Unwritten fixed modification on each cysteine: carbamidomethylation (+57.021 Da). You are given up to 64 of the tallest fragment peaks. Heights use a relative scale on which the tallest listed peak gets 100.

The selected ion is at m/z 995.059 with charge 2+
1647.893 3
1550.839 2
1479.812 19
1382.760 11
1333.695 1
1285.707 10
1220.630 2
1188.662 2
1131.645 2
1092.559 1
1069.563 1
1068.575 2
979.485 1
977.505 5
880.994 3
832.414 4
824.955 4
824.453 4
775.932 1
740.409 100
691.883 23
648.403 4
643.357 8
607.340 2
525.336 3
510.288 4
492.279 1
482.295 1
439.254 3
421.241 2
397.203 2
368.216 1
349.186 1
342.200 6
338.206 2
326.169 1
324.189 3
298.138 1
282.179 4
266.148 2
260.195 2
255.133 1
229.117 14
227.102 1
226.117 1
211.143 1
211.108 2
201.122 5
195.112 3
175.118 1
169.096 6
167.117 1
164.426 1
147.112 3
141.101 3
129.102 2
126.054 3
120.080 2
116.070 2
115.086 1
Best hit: EVLPAPPPGPSLADFLQLK - almost certain
Chemical formula: C94H149N21O26
Calculated mass: 1988.0983 Da
Share of listed intensity explained: 86%
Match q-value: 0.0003
Protein match: GYF domain-containing protein (AXG93_1962s1710, A0A176WEG7)
Protein positions: 1587-1605
Protein's organism: Marchantia polymorpha
Observed mass: 1988.103 Da
Residues the ladder does not order: E1-V2, G9-D14, F15-Q17
Peak labels: 740.41 y(14)^2+ | 691.88 y(13)^2+ | 1479.81 y(14) | 229.12 b(2) | 1382.76 y(13) | 1285.71 y(12) | 643.36 y(12)^2+ | 342.20 b(3) | 169.10 int(PA) | 201.12 a(2) | 824.96 y(16)^2+ 13C | 510.29 b(5) | 824.45 y(16)^2+ | 282.18 int(LPA) | 648.40 y(5) | 1647.89 y(16) | 880.99 y(17)^2+ | 439.25 b(4) | 141.10 int(PA-CO) | 195.11 int(PP) | 324.19 b(3)-H2O | 147.11 y(1) | 421.24 b(4)-H2O | 120.08 imm F | 260.20 y(2) | 1188.66 y(11) | 1550.84 y(15) | 266.15 int(PAP) | 607.34 b(6) | 129.10 y(1)-H2O | 211.11 b(2)-H2O | 775.93 y(15)^2+ | 211.14 int(LP) | 492.28 b(5)-H2O | 349.19 int(PPPG) | 482.30 a(5) | 167.12 int(PP-CO)

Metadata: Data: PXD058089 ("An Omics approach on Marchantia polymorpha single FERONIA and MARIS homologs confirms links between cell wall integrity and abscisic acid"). The sample originates from Marchantia polymorpha. Sample conditions: run type: fraction series; material: thallus with rhizoids; pooled conditions: Tak-1, Tak-2, Mpfer-1, Mpmri-1; extract: strong cation exchange fractionation; fraction: SCX fraction 5. Protein digestion was performed with trypsin. Acquired on Q Exactive Plus with HCD.